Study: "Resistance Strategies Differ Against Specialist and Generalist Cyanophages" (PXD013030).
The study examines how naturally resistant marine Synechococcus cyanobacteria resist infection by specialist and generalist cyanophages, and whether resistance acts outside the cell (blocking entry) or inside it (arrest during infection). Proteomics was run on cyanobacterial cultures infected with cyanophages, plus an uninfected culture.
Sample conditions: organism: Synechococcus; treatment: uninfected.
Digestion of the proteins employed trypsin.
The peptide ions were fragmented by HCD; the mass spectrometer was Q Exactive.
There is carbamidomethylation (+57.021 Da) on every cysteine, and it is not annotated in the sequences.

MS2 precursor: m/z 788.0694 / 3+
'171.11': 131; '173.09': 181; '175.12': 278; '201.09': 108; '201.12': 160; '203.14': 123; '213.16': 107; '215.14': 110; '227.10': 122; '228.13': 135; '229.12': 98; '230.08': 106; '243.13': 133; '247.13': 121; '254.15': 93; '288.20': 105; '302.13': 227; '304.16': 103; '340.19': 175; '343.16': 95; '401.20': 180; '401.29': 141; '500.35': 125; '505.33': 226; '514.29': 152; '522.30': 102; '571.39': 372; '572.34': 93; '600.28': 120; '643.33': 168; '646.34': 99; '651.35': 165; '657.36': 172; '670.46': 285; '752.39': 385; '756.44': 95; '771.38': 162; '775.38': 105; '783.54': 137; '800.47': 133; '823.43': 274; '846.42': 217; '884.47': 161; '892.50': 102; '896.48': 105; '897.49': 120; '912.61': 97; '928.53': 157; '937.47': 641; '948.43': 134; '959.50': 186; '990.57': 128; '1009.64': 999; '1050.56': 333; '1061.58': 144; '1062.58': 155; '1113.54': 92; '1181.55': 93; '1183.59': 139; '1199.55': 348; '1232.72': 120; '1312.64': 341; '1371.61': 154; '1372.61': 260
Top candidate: ESEPDRTLVDGIINATESFLR
Confidence: highly likely
Mods: none
Chemical formula: C101H164N28O37
Error: +2.2 ppm
Intensity explained: 29%
Bond coverage: 9 of 20
Measured neutral mass: 2361.186 Da
Residues whose order the peaks leave open: E1-G11, S18-F19
Fragment ions: 175.12 y1; 288.20 y2; 302.13 int ATE; 522.30 y4; 600.28 b11^2; 651.35 y5; 752.39 y6; 823.43 y7; 937.47 y8; 1050.56 y9; 1181.55 b11-H2O; 1199.55 b11; 1312.64 b12